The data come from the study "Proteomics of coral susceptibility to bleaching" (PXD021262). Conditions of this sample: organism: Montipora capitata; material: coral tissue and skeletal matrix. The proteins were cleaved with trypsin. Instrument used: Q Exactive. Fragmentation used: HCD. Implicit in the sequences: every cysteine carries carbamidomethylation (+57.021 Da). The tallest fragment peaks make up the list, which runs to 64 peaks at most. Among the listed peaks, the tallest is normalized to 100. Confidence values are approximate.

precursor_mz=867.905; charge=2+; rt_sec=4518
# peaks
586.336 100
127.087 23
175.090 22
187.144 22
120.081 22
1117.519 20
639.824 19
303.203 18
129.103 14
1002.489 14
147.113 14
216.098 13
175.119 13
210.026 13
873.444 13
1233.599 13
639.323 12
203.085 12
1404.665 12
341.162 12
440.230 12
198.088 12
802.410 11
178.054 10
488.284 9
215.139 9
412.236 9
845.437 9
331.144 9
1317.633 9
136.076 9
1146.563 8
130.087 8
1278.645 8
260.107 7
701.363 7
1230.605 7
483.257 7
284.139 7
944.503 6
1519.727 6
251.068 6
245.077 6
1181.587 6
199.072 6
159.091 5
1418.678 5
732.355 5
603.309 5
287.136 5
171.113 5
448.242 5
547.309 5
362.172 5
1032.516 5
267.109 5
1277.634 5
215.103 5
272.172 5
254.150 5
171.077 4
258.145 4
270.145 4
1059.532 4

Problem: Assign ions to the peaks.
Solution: y1 +K 147.113; y3 +GV 303.203; y5 +PW 586.336; y6 +D 701.363; y7 +T 802.410; y8 +A 873.444; y9 +E 1002.489; y10 +D 1117.519; y11 +L 1230.605; y12 +S 1317.633; y13 +S 1404.665; b2 +AM 203.085; b3 +Q 331.144; y1-18 129.103; y1-17 130.087; a2 175.090; internal QS-18 198.088; internal QS 216.098; internal DE 245.077; internal MQ 260.107; internal PW 284.139; internal PWG 341.162; internal PWGV 440.230; immonium W 159.091

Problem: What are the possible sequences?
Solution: AMQSSLDEATDPWGVK
Reliability: 99%

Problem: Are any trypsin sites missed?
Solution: No missed sites.

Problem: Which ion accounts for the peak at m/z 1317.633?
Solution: The ion y12 accounts for m/z 1317.633: the last 12 residues (SLDEATDPWGVK), charge 1+.

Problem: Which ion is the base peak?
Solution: You are looking at y5 at m/z 586.336, which corresponds to the last 5 residues (PWGVK), charge 1+.